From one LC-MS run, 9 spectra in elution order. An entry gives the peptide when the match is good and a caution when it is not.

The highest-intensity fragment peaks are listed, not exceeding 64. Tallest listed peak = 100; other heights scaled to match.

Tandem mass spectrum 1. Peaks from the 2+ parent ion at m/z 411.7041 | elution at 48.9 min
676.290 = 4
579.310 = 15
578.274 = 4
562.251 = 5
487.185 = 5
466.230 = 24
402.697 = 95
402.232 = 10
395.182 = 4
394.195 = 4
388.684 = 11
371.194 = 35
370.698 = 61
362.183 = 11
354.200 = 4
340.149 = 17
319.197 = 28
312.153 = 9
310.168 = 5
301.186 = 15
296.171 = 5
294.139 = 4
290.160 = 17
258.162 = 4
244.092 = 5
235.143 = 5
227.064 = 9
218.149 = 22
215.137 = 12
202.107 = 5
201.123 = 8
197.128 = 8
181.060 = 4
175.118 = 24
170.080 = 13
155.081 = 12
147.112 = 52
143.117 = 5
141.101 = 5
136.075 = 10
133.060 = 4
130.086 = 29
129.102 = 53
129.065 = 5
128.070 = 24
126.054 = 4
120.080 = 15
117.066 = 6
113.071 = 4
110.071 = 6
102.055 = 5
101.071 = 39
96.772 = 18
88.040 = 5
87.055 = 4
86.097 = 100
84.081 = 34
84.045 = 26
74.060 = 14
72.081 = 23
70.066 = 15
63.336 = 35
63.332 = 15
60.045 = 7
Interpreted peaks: y1 +K (147.112); y2 +A (218.149); y3 +T (319.197); y4 +M[Oxidation] (466.230); y5 +L (579.310); y5^2+ (290.160); b2 +QD (244.092); b6 (676.290); y1-18 (129.102); y1-17 (130.086); y2-17 (201.123); y3-18 (301.186); y4-64 (402.232); y5-64^2+ (258.162); b2-17 (227.064); b3-17 (340.149); b4-17 (487.185); a1 (101.071); precursor-18^2+ (402.697); Imm-T (74.060); Imm-Q-17 (84.045); Imm-K-17 (84.081); Imm-L/I (86.097); Imm-D (88.040)
Best hit: QDLM[Oxidation]TAK
Est. probability: 99%
Alternatives: -
Modifications: oxidation on M4 | Precursor error: -2.0 ppm | Intensity explained: 58% | Cleavages seen: 5 of 6 | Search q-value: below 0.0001

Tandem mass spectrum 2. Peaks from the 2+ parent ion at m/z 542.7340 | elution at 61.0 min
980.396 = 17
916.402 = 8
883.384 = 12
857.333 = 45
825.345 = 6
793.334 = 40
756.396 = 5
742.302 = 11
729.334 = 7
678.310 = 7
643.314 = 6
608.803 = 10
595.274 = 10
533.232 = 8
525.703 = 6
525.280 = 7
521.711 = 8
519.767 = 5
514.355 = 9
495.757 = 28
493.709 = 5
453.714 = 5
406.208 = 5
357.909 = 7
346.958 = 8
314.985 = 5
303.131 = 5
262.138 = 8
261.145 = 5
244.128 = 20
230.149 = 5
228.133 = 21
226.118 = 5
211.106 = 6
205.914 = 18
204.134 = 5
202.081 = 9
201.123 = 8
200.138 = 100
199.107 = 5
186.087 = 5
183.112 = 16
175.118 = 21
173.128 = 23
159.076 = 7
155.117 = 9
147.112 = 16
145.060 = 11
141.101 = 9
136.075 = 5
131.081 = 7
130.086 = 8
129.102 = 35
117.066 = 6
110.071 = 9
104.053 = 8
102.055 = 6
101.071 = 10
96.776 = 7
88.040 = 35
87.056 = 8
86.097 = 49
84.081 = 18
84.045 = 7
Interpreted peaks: y1 +K (147.112); y2 +D (262.138); y5 +SM[Oxidation]V (595.274); y6 +M[Oxidation] (742.302); y7 +D (857.333); b2 +NL (228.133); y1-18 (129.102); y1-17 (130.086); y2-18 (244.128); y6-64 (678.310); y7-64 (793.334); b2-17 (211.106); a1 (87.056); a2 (200.138); Imm-K-17 (84.081); Imm-L/I (86.097); Imm-D (88.040); Imm-M (104.053)
Best hit: NLDM[Oxidation]SM[Oxidation]VDK
Est. probability: 99%
Alternatives: -
Modifications: oxidation on M4 and oxidation on M6 | Precursor error: -3.9 ppm | Intensity explained: 53% | Cleavages seen: 5 of 8 | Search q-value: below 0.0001

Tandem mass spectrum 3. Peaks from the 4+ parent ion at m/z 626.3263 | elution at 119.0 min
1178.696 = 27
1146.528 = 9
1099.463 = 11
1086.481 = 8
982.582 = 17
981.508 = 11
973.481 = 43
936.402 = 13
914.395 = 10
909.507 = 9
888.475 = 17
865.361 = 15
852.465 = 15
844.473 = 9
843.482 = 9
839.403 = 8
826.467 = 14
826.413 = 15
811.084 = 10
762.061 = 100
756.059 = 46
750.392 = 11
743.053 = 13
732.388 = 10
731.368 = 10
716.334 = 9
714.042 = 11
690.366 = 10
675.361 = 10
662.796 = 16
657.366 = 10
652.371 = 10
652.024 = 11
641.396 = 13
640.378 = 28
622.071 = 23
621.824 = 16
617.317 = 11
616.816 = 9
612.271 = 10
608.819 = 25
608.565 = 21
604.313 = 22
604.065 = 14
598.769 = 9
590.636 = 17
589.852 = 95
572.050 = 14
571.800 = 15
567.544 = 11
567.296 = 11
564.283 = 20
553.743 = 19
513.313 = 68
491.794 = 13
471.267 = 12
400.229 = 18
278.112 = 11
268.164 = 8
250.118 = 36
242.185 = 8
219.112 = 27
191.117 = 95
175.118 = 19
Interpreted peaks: y1 +R (175.118); y4 +PQL (513.313); y9 (982.582); y9^2+ (491.794); y11 +PV (1178.696); y11^2+ (589.852); y12^2+ +T (640.378); y16^2+ (852.465); y18^3+ +HI (652.024); y19^3+ +D (690.366); y20^3+ +A (714.042); y21^3+ +S (743.053); y22^3+ +G (762.061); y22^4+ (571.800); y23^3+ +F (811.084); y23^4+ (608.565); b2 +AF (219.112); b9 (914.395); b11 +AT (1086.481); b12^2+ +H (612.271); b13^2+ +T (662.796); a2 (191.117); precursor-18^4+ (621.824); precursor-17^4+ (622.071); y22^4+ isotope (572.050); y23^4+ isotope (608.819)
Best hit: AFGSADHIDATHTPVGVGQKPQLR
Est. probability: 99%
Alternatives: -
Modifications: none | Precursor error: -0.6 ppm | Intensity explained: 57% | Cleavages seen: 14 of 23 | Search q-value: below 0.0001

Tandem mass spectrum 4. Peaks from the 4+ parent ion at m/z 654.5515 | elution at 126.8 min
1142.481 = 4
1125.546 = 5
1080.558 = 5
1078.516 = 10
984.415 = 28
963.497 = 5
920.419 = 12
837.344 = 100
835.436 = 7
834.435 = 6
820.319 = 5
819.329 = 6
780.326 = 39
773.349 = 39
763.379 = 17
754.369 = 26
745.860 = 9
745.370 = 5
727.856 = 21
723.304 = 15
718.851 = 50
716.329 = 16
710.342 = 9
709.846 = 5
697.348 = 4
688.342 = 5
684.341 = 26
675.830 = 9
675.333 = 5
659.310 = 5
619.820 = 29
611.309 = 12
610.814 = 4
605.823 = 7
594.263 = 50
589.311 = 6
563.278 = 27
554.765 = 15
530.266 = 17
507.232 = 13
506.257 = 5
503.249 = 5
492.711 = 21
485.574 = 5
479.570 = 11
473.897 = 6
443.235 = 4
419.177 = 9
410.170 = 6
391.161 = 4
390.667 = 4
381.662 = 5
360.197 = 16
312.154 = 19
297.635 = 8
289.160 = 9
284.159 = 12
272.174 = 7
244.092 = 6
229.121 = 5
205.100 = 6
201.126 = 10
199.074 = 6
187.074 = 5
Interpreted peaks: y2 +NR (289.160); y3 +A (360.197); y4 +M[Oxidation] (507.232); y5 +S (594.263); y5^2+ (297.635); y6 +E (723.304); y7 +G (780.326); y7^2+ (390.667); y8 +G (837.344); y8^2+ (419.177); y9 +F (984.415); y9^2+ (492.711); y11 +SA (1142.481); y4-64 (443.235); y5-64 (530.266); y6-64 (659.310); y7-64 (716.329); y7-18^2+ (381.662); y8-64 (773.349); y8-17 (820.319); y8-18^2+ (410.170); y9-64 (920.419); internal GGE (244.092); internal FGGE (391.161)
Best hit: [Acetyl]-M[Oxidation]DLSKPSTQANLESAFGGESM[Oxidation]ANR
Est. probability: 60%
Alternatives: M[Oxidation]DLSK[Acetyl]PSTQANLESAFGGESM[Oxidation]ANR - 25%
These differ only in where the modification sits.

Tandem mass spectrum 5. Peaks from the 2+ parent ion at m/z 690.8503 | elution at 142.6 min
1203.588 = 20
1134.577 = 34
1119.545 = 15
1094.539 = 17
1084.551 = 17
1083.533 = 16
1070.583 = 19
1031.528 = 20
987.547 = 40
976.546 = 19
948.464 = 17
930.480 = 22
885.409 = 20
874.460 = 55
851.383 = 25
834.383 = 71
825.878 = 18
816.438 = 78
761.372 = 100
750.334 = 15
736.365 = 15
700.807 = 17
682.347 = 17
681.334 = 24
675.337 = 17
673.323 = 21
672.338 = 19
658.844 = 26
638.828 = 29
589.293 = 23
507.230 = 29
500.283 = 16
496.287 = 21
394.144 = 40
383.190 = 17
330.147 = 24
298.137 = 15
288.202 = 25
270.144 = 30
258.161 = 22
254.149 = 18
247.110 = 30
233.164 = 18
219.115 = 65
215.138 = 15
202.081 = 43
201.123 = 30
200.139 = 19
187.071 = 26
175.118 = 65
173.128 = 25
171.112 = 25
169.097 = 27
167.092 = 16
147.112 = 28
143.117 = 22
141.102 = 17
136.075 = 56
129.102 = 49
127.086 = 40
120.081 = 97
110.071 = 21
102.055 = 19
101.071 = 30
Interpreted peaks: y1 +R (175.118); y2 +I (288.202); y7 (761.372); y8 +L (874.460); y9 +L (987.547); y10 +M[Oxidation] (1134.577); b2 +M[Oxidation]V (247.110); b3 +M[Oxidation] (394.144); b4 +L (507.230); y10-64 (1070.583); b3-64 (330.147); a2 (219.115); precursor-64^2+ (658.844); Imm-E (102.055)
Best hit: M[Oxidation]VM[Oxidation]LLAGEESIR
Est. probability: 90%
Alternatives: -
Modifications: oxidation on M1 and oxidation on M3 | Precursor error: +5.2 ppm | Intensity explained: 30% | Cleavages seen: 6 of 11 | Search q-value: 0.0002

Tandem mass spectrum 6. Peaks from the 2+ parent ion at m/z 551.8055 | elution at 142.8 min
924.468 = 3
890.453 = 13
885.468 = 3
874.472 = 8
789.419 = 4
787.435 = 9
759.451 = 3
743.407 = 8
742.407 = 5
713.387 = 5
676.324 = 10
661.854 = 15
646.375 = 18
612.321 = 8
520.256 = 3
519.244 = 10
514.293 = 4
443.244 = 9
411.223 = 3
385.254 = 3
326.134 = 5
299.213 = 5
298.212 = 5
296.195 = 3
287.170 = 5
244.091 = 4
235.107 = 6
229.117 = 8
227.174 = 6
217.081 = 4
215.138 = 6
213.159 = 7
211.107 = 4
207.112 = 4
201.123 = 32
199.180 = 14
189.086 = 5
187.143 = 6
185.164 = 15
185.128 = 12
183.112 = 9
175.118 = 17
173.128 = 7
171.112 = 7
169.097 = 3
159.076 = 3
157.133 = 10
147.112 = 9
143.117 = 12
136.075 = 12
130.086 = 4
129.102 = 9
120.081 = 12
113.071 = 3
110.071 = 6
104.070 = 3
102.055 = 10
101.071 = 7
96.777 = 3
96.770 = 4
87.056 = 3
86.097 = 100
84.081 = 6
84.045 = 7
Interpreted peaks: y1 +K (147.112); y6 (646.375); y7 +I (759.451); b2 +EV (229.117); y1-18 (129.102); y1-17 (130.086); b2-18 (211.107); b3-18 (326.134); a1 (102.055); a2 (201.123); Imm-E-18 (84.045); Imm-K-17 (84.081); Imm-L/I (86.097)
Best hit: EVDISEVALK
Est. probability: 90%
Alternatives: -
Modifications: none | Precursor error: +4.3 ppm | Intensity explained: 38% | Cleavages seen: 4 of 9 | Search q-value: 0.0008

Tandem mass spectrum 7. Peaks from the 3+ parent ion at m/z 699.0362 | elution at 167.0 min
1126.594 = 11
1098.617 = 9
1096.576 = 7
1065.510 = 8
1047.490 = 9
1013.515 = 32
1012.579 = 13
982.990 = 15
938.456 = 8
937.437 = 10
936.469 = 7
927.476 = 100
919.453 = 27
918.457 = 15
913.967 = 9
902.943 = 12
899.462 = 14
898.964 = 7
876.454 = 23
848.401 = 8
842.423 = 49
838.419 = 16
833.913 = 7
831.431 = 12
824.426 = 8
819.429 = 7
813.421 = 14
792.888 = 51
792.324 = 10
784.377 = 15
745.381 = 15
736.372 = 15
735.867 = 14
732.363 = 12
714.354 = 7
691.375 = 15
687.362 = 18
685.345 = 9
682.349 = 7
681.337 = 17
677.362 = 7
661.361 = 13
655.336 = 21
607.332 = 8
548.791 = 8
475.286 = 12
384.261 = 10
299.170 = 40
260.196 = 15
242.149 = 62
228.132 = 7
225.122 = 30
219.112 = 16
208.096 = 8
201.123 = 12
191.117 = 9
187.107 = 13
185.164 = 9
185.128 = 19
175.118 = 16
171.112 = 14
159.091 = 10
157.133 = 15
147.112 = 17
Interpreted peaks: y1 +K (147.112); y2 +L (260.196); y4 +SQ (475.286); y5 +W (661.361); y7 +SQ (876.454); y8 +H (1013.515); y9 +L (1126.594); y11^2+ +DQ (685.345); y12^2+ +T (735.867); y13^2+ +N (792.888); y14^2+ +V (842.423); y15^2+ +L (898.964); y16^2+ +G (927.476); b2 +LQ (242.149); b3 +G (299.170); b16^2+ (918.457); y13-17^2+ (784.377); y14-17^2+ (833.913); y17-17^2+ (982.990); b2-17 (225.122); internal GL (171.112); Imm-W (159.091); y12^2+ isotope (736.372); y15^2+ isotope (899.462)
Best hit: LQGLVNTDQLHSQWSQLK
Est. probability: 99%
Alternatives: -
Modifications: none | Precursor error: +0.5 ppm | Intensity explained: 56% | Cleavages seen: 13 of 17 | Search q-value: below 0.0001

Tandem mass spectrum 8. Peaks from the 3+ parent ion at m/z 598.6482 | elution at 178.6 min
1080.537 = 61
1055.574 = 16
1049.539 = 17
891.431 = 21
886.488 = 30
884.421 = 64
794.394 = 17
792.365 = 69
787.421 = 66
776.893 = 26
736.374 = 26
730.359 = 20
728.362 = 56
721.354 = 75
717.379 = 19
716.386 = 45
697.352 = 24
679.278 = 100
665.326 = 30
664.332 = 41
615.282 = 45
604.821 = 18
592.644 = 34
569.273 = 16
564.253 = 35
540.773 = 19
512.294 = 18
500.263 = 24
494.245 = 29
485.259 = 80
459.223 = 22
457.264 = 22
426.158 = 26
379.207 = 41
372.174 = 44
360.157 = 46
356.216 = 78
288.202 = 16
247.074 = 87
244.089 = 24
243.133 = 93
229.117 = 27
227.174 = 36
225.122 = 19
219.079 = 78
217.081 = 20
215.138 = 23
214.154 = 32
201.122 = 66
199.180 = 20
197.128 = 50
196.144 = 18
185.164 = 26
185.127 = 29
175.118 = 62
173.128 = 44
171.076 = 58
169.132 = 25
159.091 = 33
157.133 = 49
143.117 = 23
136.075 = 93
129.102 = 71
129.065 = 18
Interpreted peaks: y1 +R (175.118); y3 +GF (379.207); y6 +GLD (664.332); y7 +G (721.354); y8 +Y (884.421); y10 +PV (1080.537); y10^2+ (540.773); y11^2+ +K (604.821); y14^2+ +TGW (776.893); b2-17 (225.122); b5-17 (569.273); b9-18 (1055.574); b14-17^2+ (728.362); a2 (214.154); precursor-18^3+ (592.644); Imm-Y (136.075); Imm-W (159.091)
Best hit: QLTGWKPVYGGLDGFR
Est. probability: 99%
Alternatives: -
Modifications: none | Precursor error: -1.8 ppm | Intensity explained: 28% | Cleavages seen: 8 of 15 | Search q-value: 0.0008

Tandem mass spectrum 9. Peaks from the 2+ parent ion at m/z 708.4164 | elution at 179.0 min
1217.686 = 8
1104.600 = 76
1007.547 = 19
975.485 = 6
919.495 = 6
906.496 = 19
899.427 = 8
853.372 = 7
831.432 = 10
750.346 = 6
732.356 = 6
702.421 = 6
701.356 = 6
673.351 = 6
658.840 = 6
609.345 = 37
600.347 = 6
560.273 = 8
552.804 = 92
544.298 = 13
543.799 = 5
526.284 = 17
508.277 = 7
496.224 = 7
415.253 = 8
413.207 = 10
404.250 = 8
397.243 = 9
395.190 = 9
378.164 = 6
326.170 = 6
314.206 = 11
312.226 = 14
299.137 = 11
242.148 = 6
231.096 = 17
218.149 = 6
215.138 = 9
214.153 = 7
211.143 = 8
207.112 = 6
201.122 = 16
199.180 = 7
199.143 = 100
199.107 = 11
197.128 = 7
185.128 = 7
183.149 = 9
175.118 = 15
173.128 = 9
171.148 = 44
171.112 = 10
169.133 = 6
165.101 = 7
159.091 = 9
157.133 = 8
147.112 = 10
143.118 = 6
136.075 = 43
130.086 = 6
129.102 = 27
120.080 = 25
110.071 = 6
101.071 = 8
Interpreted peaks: y1 +K (147.112); y2 +A (218.149); y4 +SV (404.250); y9 (906.496); y10 +T (1007.547); y11 +P (1104.600); y11^2+ (552.804); y12 +L (1217.686); y12^2+ (609.345); b2 +VV (199.143); b3 +L (312.226); y1-18 (129.102); y1-17 (130.086); y2-17 (201.122); y11-18^2+ (543.799); a2 (171.148); internal VA-28 (143.118); internal AI-28 (157.133); internal VA (171.112); internal LP-28 (183.149); internal AI (185.128); internal PT (199.107); internal LP (211.143); Imm-F (120.080)
Best hit: VVLPTGFNAISVAK
Est. probability: 99%
Alternatives: -
Modifications: none | Precursor error: -0.1 ppm | Intensity explained: 61% | Cleavages seen: 7 of 13 | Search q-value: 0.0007

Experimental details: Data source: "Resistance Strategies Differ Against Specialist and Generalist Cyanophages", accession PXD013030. The sample: organism: Synechococcus; treatment: cyanophage infection. The peptides result from digestion with trypsin. The instrument was Q Exactive, and the fragmentation method was HCD.